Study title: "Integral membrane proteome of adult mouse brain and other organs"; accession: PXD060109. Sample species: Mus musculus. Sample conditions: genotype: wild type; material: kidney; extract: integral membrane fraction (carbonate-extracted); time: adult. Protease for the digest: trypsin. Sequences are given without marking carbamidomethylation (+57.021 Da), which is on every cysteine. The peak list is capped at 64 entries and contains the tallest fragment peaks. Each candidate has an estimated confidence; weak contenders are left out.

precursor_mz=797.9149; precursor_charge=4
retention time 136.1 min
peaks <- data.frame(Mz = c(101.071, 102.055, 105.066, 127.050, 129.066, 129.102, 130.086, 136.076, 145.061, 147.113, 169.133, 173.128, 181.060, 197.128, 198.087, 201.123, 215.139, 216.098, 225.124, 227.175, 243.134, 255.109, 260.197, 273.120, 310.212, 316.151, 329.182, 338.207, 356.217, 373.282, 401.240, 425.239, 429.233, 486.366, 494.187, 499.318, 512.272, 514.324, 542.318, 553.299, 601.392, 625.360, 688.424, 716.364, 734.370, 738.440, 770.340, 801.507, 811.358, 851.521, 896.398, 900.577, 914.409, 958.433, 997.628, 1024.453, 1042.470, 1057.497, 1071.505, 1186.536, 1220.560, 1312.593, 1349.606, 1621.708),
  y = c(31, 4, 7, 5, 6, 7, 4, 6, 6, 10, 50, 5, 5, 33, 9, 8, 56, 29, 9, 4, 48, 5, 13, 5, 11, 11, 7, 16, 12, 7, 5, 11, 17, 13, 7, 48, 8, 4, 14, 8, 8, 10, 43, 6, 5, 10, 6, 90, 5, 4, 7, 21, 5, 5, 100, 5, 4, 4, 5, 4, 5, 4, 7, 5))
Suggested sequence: EILSQYDSTIQEHFVEGSQPVLSDLLLK
Match confidence: fairly high
Alternative assignments: n/a
Modifications: none
Molecular formula: C143H226N34O48
Calculated monoisotopic mass: 3187.6289 Da
Precursor mass error: +0.5 ppm
Intensity explained: 87%
Cleavages seen: 12 of 27
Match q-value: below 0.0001
Residues the ladder does not order: E1-I2, S4-Y6, D7-Q19
Annotation: 147.11 -> y1 +K, 260.20 -> y2 +L, 373.28 -> y3 +L, 486.37 -> y4 +L, 601.39 -> y5 +D, 688.42 -> y6 +S, 801.51 -> y7 +L, 900.58 -> y8 +V, 997.63 -> y9 +P, 499.32 -> y9^2+, 243.13 -> b2 +EI, 356.22 -> b3 +L, 734.37 -> b6 +SQY, 129.10 -> y1-18, 130.09 -> y1-17, 225.12 -> b2-18, 338.21 -> b3-18, 425.24 -> b4-18, 553.30 -> b5-18, 716.36 -> b6-18, 102.06 -> a1, 215.14 -> a2, 127.05 -> int. GS-18, 145.06 -> int. GS, 169.13 -> int. PV-28, 173.13 -> int. LS-28, 197.13 -> int. PV, 198.09 -> int. SQ-18, 201.12 -> int. LS, 216.10 -> int. SQ, 227.18 -> int. IL, 255.11 -> int. GSQ-18, 273.12 -> int. GSQ, 310.21 -> int. PVL, 316.15 -> int. LSD, 329.18 -> int. LSQ, 429.23 -> int. LSDL, 494.19 -> int. SQYD, 512.27 -> int. PVLSD, 625.36 -> int. PVLSDL, 101.07 -> Imm-Q, 136.08 -> Imm-Y